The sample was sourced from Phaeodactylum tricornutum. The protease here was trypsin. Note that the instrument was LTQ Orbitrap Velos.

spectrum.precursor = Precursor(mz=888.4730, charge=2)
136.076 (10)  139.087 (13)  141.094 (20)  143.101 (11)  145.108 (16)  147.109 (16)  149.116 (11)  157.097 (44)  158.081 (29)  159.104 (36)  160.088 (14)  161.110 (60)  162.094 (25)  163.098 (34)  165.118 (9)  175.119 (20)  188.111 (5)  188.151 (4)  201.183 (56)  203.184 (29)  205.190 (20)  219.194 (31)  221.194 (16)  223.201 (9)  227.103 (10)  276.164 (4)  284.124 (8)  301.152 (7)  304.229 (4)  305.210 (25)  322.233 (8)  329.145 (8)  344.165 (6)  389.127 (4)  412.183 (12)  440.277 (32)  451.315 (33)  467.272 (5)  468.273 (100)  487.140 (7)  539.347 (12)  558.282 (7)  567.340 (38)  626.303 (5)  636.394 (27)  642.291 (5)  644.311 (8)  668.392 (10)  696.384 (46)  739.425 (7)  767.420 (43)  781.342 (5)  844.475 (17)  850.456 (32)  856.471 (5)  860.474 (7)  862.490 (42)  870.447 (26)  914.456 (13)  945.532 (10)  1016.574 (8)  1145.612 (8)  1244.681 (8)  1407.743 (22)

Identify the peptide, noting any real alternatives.
- (+304.21)-YVEAM(+15.99)PEGQK(+304.21) 99%

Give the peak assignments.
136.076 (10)[immonium Y]  139.087 (13)[unassigned]  141.094 (20)[unassigned]  143.101 (11)[unassigned]  145.108 (16)[unassigned]  147.109 (16)[unassigned]  149.116 (11)[unassigned]  157.097 (44)[unassigned]  158.081 (29)[unassigned]  159.104 (36)[unassigned]  160.088 (14)[unassigned]  161.110 (60)[unassigned]  162.094 (25)[unassigned]  163.098 (34)[unassigned]  165.118 (9)[unassigned]  175.119 (20)[unassigned]  188.111 (5)[unassigned]  188.151 (4)[unassigned]  201.183 (56)[unassigned]  203.184 (29)[unassigned]  205.190 (20)[unassigned]  219.194 (31)[unassigned]  221.194 (16)[unassigned]  223.201 (9)[unassigned]  227.103 (10)[unassigned]  276.164 (4)[unassigned]  284.124 (8)[int. PEG]  301.152 (7)[unassigned]  304.229 (4)[unassigned]  305.210 (25)[tag ion]  322.233 (8)[unassigned]  329.145 (8)[unassigned]  344.165 (6)[unassigned]  389.127 (4)[unassigned]  412.183 (12)[int. PEGQ]  440.277 (32)[a1]  451.315 (33)[y1]  467.272 (5)[unassigned]  468.273 (100)[b1]  487.140 (7)[unassigned]  539.347 (12)[a2]  558.282 (7)[unassigned]  567.340 (38)[b2]  626.303 (5)[unassigned]  636.394 (27)[y3]  642.291 (5)[unassigned]  644.311 (8)[unassigned]  668.392 (10)[a3]  696.384 (46)[b3]  739.425 (7)[a4]  767.420 (43)[b4]  781.342 (5)[unassigned]  844.475 (17)[y5-H2O]  850.456 (32)[b5-CH4SO]  856.471 (5)[parent-CH4SO^2]  860.474 (7)[unassigned]  862.490 (42)[y5]  870.447 (26)[unassigned]  914.456 (13)[b5]  945.532 (10)[unassigned]  1016.574 (8)[unassigned]  1145.612 (8)[unassigned]  1244.681 (8)[unassigned]  1407.743 (22)[unassigned]

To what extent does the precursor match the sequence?
The error is -4.0 ppm relative to the theoretical m/z of 888.4765.

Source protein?
Heat shock protein Hsp90 (HSP90, B7GEF7), residues 499 to 508.